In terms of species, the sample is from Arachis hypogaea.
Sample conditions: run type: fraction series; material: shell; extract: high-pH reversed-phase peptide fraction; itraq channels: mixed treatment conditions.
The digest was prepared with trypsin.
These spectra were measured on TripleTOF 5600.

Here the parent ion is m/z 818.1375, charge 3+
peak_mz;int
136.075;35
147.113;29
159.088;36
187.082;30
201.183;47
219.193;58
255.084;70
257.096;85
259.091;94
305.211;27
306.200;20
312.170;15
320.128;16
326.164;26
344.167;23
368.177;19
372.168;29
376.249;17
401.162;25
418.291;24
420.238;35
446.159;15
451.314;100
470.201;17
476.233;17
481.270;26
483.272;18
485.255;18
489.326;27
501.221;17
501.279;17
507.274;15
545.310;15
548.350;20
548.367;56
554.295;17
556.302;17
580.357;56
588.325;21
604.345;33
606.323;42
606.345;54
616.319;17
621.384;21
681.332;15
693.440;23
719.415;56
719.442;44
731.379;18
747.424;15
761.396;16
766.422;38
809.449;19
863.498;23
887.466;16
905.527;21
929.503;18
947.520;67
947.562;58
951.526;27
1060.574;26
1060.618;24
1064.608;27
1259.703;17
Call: [iTRAQ8plex]-DSVIVELVTQIEELEK[iTRAQ8plex]
Posterior probability: 0.99
PTMs: an iTRAQ 8-plex tag on the N-terminus and an iTRAQ 8-plex tag on K16 | Chemical formula: C95[13C]14H186N24[15N]2O36 | Bond coverage: 11 of 15 | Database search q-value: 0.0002 | Source protein: RNA helicase (Ahy_A03g013368, A0A445DVI1) | Taxon: Arachis hypogaea | Observed mass: 2451.391 Da | Stretches of unproven order: V5-E6, V8-Q10
Matched peaks: cleaved tag at 305.211, b1 at 420.238, y1 at 451.314, int IEEL at 485.255, b2 at 507.274, y2 at 580.357, b3-H2O at 588.325, b3 at 606.345, y3 at 693.440, b4 at 719.415, y11-NH3(2+) at 809.449, b6-H2O at 929.503, b6 at 947.520, y5 at 951.526, b7 at 1060.618, y6 at 1064.608